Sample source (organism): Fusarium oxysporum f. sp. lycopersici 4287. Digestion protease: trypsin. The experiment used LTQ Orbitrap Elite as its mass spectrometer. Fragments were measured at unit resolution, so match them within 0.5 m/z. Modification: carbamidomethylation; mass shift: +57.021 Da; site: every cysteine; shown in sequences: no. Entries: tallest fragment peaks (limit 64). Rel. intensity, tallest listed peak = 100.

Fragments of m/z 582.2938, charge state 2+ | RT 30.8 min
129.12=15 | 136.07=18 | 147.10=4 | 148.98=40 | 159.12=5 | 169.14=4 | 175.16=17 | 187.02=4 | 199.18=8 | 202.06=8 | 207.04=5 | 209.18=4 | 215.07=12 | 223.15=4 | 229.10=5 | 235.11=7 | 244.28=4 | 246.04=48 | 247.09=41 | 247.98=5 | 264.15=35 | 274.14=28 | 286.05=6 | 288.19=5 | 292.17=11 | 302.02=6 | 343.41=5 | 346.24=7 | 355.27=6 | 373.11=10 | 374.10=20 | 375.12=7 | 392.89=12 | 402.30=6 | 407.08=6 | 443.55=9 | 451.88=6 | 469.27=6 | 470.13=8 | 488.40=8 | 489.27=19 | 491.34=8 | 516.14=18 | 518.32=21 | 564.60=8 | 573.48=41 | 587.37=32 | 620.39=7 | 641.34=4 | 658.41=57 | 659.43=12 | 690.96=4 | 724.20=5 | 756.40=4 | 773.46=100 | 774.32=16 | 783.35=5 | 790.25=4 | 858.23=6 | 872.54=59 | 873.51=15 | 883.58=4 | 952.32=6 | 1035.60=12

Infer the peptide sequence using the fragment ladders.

The uncharged mass of the precursor at m/z 582.2938 (2+) is 1162.573 Da.

y series, reading in from the C-terminus, initial value water plus a proton (19.018):
y1 175.16: +156.14 = R
y2 288.19: +113.03 = L/I
y3 402.30: +114.11 = N
y4 516.14: +113.84 = N
y5 587.37: +71.23 = A
y6 658.41: +71.04 = A
y7 773.46: +115.05 = D
y8 872.54: +99.08 = V
y9 1035.60: +163.06 = Y
Intact peptide (MH+) less the final y ion: 127.98 = K/Q

Matched peptide: QYVDAANNLR. Calculated mass: 1162.573 Da. The steps do not tell L from I or K from Q, so the letters chosen there are not shown by the ladders.

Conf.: almost certain
What each peak is: 136.07: immonium Y; 175.16: y1; 264.15: a2; 274.14: b2-H2O; 288.19: y2; 292.17: b2; 373.11: b3-H2O; 374.10: b3-NH3; 375.12: b3-NH3 13C; 402.30: y3; 488.40: b4-H2O; 489.27: b4-NH3; 516.14: y4; 518.32: y9^2; 573.48: parent-H2O^2; 587.37: y5; 620.39: a6; 641.34: y6-NH3; 658.41: y6; 659.43: y6 13C; 756.40: y7-NH3; 773.46: y7; 774.32: y7 13C; 872.54: y8; 873.51: y8 13C; 1035.60: y9